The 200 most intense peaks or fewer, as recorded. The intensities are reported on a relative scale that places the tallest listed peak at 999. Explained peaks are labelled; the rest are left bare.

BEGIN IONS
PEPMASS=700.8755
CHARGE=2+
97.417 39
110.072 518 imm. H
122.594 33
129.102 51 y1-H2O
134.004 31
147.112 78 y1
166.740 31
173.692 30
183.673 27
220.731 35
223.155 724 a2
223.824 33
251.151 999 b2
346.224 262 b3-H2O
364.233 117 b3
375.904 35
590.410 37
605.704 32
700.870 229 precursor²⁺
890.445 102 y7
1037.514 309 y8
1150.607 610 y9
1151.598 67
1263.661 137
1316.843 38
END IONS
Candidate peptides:
* HLLFSANRWEK: confident
Elemental formula: C65H97N19O16; Theoretical neutral mass: 1399.7361 Da; Explained intensity: 87%

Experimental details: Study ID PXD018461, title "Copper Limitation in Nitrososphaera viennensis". Organism(s): Nitrososphaera viennensis EN76. Sample conditions: strain: EN76; material: cells; treatment: copper limitation (TETA chelator); time: 13 days; extract: TRIzol protein extract. enzyme=trypsin. MS/MS acquired on Q Exactive Plus. Note that fragments of known charge are reported as if singly charged.